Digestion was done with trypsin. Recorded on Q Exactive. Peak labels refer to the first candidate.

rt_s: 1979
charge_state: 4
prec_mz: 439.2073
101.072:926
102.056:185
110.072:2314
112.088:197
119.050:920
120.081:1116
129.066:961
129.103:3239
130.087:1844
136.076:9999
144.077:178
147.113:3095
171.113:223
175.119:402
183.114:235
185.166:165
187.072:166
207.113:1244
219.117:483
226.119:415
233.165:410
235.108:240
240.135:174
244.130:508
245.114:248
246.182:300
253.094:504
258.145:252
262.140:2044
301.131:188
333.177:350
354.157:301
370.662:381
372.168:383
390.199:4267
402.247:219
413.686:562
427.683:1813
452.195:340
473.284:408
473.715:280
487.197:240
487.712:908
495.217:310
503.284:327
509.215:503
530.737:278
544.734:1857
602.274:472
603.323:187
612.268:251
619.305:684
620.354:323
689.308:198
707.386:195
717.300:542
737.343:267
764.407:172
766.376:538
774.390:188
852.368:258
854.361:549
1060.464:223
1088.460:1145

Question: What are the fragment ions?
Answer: 147.113 is y1; 262.140 is y2; 333.177 is y3; 390.199 is y4; 503.284 is y5; 235.108 is b2; 372.168 is b3; 487.197 is b4; 452.195 is b7^2; 487.712 is b8^2; 1088.460 is b9; 544.734 is b9^2; 129.103 is y1-H2O; 130.087 is y1-NH3; 244.130 is y2-H2O; 245.114 is y2-NH3; 354.157 is b3-H2O; 207.113 is a2; 1060.464 is a9; 101.072 is internal GA-CO; 129.066 is internal GA; 171.113 is internal IG; 187.072 is internal AD; 253.094 is internal HD; 301.131 is internal YH; 102.056 is imm E; 110.072 is imm H; 112.088 is imm R-NH3; 136.076 is imm Y

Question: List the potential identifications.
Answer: AYHDMREANYIGADK
Match probability: 0.99
Close rivals: nothing close
Probably co-isolated: NGSFANLR/2 at m/z 439.73, with 175.119 is y1; 402.247 is y3; 473.284 is y4; 620.354 is y5; 707.386 is y6; 764.407 is y7